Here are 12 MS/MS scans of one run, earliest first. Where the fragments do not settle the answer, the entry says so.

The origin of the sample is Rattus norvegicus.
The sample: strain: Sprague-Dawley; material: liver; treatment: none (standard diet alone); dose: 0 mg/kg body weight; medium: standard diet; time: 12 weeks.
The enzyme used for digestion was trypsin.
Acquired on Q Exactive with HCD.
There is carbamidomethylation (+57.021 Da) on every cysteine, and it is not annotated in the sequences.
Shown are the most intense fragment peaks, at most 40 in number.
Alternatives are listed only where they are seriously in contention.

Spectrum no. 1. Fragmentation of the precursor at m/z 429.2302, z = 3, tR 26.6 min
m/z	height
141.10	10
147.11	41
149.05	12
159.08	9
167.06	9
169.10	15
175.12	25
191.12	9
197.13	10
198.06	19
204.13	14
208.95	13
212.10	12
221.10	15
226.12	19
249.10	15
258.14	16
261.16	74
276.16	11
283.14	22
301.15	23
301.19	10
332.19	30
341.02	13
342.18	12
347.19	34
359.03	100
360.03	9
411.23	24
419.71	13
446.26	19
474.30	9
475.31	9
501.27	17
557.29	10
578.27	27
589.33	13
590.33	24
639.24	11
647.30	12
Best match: VKDASPNQVAEK
How sure: 90%
Explained peaks:
y1 147.11
y2-H2O 258.14
y2 276.16
y3 347.19
y4 446.26
b5 501.27
y5-NH3 557.29

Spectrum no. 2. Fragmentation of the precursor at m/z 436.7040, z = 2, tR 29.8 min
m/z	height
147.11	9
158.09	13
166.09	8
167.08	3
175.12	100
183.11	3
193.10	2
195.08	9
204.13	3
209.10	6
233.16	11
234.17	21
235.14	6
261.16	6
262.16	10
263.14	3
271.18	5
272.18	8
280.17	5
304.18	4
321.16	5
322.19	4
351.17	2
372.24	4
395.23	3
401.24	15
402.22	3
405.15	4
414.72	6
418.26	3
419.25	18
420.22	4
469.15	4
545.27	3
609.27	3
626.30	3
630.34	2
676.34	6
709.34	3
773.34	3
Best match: VM(+15.99)QFM(+15.99)GK
How sure: 90%
Explained peaks:
y1 147.11
b2-CH4SO 183.11
y2 204.13
y3 351.17
y5-NH3 609.27
y5 626.30
y6-CH4SO 709.34
y6 773.34

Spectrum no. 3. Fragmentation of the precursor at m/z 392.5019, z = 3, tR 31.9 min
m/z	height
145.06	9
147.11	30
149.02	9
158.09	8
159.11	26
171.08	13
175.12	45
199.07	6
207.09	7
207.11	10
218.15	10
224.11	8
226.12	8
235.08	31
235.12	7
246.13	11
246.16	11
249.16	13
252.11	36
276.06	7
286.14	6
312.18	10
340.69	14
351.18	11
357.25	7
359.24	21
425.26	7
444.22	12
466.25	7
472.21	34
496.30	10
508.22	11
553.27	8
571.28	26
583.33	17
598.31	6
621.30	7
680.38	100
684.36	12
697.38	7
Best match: ESDCLVCHR
How sure: 99%
Explained peaks:
y1-NH3 158.09
y1 175.12
b2-H2O 199.07
y4++ 286.14
y2 312.18
y3 472.21
y4 571.28
y5 684.36

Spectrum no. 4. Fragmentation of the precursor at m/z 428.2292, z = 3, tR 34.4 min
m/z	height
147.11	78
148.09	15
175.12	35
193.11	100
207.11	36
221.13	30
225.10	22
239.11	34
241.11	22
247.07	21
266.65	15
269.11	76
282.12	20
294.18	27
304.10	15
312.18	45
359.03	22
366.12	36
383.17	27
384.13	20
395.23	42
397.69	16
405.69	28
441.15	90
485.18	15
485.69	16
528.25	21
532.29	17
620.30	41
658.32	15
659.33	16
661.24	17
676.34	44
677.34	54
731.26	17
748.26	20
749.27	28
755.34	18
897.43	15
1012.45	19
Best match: VKEGLEVTDHR
How sure: 90%
Explained peaks:
y1 175.12
y2 312.18
y4 528.25

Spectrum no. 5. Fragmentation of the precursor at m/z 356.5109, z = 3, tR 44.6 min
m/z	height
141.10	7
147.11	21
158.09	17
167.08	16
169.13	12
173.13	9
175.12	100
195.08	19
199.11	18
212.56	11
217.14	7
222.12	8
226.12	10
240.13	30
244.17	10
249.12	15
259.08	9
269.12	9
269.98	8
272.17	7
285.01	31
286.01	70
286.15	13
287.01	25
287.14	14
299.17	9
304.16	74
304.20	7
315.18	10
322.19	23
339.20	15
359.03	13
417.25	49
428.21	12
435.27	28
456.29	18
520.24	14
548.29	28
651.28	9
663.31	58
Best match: FEKDMIER
How sure: 99%
Explained peaks:
y1-NH3 158.09
y1 175.12
a2 249.12
y2-H2O 286.15
y2-NH3 287.14
y2 304.16
y3 417.25
b4 520.24
y4 548.29
b5 651.28
y5 663.31

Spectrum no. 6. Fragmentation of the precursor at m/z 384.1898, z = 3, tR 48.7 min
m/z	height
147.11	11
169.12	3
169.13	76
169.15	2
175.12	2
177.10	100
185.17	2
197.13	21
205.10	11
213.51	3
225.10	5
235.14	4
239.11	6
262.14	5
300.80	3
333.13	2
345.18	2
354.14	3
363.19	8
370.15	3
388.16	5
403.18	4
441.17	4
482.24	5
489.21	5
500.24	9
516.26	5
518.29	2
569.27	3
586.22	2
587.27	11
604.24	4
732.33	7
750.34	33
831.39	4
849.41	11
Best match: GFPVYSHTDK
How sure: 99%
Explained peaks:
y1 147.11
internal-PV-CO 169.13
a2 177.10
internal-PV 197.13
b2 205.10
internal-SH 225.10
internal-HT 239.11
y2 262.14
y3-H2O 345.18
internal-HTD 354.14
y3 363.19
internal-YSH-H2O 370.15
internal-YSH 388.16
internal-SHTD 441.17
y4-H2O 482.24
internal-YSHT 489.21
y4 500.24
y5-H2O 569.27
y5 587.27
y6-H2O 732.33
y6 750.34
y7-H2O 831.39
y7 849.41

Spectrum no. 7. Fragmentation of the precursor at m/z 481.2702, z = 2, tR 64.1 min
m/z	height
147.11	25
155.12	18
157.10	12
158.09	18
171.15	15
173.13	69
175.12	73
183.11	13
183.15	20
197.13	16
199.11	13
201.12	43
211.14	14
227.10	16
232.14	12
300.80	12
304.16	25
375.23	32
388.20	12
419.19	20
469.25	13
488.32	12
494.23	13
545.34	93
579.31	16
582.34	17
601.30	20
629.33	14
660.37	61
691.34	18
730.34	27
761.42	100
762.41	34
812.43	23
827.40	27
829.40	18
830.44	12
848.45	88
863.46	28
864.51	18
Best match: LSTDGLTVR
How sure: 99%
Explained peaks:
y1-NH3 158.09
a2 173.13
y1 175.12
b2-H2O 183.11
b2 201.12
y3 375.23
y4 488.32
y5 545.34
y6 660.37
y7 761.42
y8-H2O 830.44
y8 848.45

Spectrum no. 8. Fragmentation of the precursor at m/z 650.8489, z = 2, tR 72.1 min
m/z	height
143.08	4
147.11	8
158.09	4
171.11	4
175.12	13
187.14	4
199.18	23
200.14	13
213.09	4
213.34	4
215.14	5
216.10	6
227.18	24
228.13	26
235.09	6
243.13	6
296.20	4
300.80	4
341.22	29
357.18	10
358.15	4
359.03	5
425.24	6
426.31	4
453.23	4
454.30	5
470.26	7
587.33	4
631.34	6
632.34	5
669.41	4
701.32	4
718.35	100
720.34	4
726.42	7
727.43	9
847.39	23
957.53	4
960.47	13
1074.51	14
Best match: LLNLEPSGSQSR
How sure: 90%
Explained peaks:
y1-NH3 158.09
y1 175.12
a2 199.18
internal-LN-CO 200.14
internal-LE-CO 215.14
internal-SQ 216.10
b2 227.18
internal-LN 228.13
internal-LE 243.13
b3 341.22
internal-NLE 357.18
a4 426.31
b4 454.30
internal-LNLE 470.26
y7-NH3 701.32
y7 718.35
y8 847.39
y9 960.47
y10 1074.51

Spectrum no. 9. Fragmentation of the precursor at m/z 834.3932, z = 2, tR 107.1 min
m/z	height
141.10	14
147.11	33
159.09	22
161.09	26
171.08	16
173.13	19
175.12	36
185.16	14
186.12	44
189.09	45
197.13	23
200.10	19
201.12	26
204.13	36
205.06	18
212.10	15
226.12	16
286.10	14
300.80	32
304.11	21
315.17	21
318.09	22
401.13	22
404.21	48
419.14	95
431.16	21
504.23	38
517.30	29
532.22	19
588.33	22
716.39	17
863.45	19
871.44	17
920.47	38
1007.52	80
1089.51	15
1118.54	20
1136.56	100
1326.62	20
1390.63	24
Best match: TSDDIESGFQALAEGK
How sure: 99%
Explained peaks:
y1 147.11
a2 161.09
b2-H2O 171.08
y2-H2O 186.12
b2 189.09
internal-QA 200.10
y2 204.13
b3-H2O 286.10
b3 304.11
y3-H2O 315.17
internal-SDD 318.09
b4-H2O 401.13
y4 404.21
b4 419.14
a5 504.23
y5 517.30
b5 532.22
y6 588.33
y7 716.39
y8 863.45
y10 1007.52
y11-H2O 1118.54
y11 1136.56

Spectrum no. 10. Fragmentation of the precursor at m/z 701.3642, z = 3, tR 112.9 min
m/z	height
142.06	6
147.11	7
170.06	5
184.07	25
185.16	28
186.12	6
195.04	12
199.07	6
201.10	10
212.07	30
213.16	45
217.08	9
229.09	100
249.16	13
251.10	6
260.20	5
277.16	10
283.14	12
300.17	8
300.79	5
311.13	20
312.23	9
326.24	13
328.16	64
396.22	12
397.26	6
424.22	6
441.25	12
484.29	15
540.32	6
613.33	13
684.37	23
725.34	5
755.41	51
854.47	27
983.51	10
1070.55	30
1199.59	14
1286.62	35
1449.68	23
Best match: NNVLVLYSESEVAAESHLK
How sure: 99%
Explained peaks:
y1 147.11
internal-VL-CO 185.16
internal-SE-H2O 199.07
a2 201.10
b2-NH3 212.07
internal-VL 213.16
internal-SE 217.08
b2 229.09
internal-LY-CO 249.16
internal-YS 251.10
y2 260.20
internal-LY 277.16
a3 300.17
b3-NH3 311.13
internal-VLV 312.23
internal-LVL 326.24
b3 328.16
y3 397.26
b4-NH3 424.22
b4 441.25
y4 484.29
b5 540.32
y5 613.33
y6 684.37
y13++ 725.34
y7 755.41
y8 854.47
y9 983.51
y10 1070.55
y11 1199.59
y12 1286.62
y13 1449.68

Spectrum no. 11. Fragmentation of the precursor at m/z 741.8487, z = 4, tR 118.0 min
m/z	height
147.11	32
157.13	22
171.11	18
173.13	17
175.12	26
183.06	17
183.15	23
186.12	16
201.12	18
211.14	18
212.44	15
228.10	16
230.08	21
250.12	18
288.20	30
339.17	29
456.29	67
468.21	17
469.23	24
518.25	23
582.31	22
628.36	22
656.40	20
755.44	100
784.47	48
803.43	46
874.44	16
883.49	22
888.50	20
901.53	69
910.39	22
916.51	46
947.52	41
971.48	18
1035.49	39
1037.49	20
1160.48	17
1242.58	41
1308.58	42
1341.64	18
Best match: ETEAHVCFEGLDSDPTGTAYGASIPLAR
How sure: 60%
Explained peaks:
y1 175.12
y4 456.29
y6 656.40
y8 784.47
y9 947.52
b10 1160.48

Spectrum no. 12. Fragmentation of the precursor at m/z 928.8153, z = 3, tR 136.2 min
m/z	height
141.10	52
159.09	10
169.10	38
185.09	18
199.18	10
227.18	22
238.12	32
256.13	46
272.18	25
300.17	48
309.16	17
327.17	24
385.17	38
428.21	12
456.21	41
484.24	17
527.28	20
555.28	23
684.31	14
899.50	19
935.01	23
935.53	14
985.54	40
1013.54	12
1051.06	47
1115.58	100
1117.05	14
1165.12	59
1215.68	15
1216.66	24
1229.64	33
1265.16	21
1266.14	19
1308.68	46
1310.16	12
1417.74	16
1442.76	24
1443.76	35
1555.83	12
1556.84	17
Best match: APSAEVEMTAYVLLAYLTSASSRPTR
How sure: 90%
Explained peaks:
a2 141.10
b2 169.10
internal-PS 185.09
internal-LL-CO 199.18
internal-LL 227.18
b3-H2O 238.12
b3 256.13
y5-NH3++ 300.17
b4-H2O 309.16
b4 327.17
internal-PSAE 385.17
a5 428.21
b5 456.21
internal-PSAEV 484.24
a6 527.28
b6 555.28
b7 684.31
y16++ 899.50
y17++ 935.01
y18++ 985.54
y19++ 1051.06
y20++ 1115.58
y21++ 1165.12
y22++ 1229.64
y23++ 1265.16
y24++ 1308.68